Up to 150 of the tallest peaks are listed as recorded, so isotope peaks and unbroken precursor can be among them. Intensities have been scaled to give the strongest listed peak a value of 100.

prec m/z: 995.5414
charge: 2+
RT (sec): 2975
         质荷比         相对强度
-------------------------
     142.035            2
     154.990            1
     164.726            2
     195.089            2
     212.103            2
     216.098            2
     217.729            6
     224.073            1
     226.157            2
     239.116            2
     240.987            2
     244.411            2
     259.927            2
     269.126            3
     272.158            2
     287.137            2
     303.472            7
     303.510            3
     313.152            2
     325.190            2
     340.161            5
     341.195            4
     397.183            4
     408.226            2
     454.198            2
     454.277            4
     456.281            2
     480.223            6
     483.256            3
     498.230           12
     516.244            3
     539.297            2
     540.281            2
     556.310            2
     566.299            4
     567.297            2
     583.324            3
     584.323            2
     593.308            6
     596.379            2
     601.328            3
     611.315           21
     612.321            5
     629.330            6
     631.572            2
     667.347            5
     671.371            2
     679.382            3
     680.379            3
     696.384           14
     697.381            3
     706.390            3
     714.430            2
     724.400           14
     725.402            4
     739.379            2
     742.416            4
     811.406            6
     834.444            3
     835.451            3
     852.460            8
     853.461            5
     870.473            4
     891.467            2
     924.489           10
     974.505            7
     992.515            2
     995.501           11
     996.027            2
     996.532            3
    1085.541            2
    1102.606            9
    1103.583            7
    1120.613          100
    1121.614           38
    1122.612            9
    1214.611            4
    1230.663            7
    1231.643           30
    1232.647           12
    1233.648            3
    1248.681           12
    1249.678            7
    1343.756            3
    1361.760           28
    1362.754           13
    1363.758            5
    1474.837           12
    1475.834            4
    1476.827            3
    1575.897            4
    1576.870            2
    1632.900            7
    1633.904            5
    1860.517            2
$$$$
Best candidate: AGGTAGTLLQPVLDNQIGHK (confidence 99%)
Theoretical neutral mass: 1989.0643 Da | Measured neutral mass: 1989.068 Da
Matched peaks: 195.089 internal-GH | 216.098 internal-GGT | 269.126 b4-H2O | 287.137 b4 | 325.190 internal-QPV | 340.161 b5-H2O | 341.195 y3 | 397.183 b6-H2O | 454.277 y4 | 456.281 internal-TLLQ | 498.230 b7-H2O | 516.244 b7 | 611.315 b8-H2O | 612.321 b8-H2O isotope | 629.330 b8 | 667.347 internal-PVLDNQ | 696.384 y6 | 724.400 b9-H2O | 725.402 b9-H2O isotope | 742.416 b9 | 811.406 y7 | 852.460 b10-H2O | 853.461 b10-H2O isotope | 870.473 b10 | 924.489 y8 | 1102.606 y10-H2O | 1103.583 y10-NH3 | 1120.613 y10 | 1121.614 y10 isotope | 1122.612 y10 2nd isotope | 1230.663 y11-H2O | 1231.643 y11-NH3 | 1232.647 y11-NH3 isotope | 1233.648 y11-NH3 2nd isotope | 1248.681 y11 | 1249.678 y11 isotope | 1343.756 y12-H2O | 1361.760 y12 | 1362.754 y12 isotope | 1363.758 y12 2nd isotope | 1474.837 y13 | 1475.834 y13 isotope | 1476.827 y13 2nd isotope | 1575.897 y14 | 1632.900 y15 | 1633.904 y15 isotope

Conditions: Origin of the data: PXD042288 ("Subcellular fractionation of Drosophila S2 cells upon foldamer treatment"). Source organism: Drosophila melanogaster. Experimental condition: material: cultured cells; medium: Schneider's Drosophila medium; time: 48 h. Enzymatic digestion was performed using trypsin. Mass spectrometer Q Exactive HF, fragmentation HCD.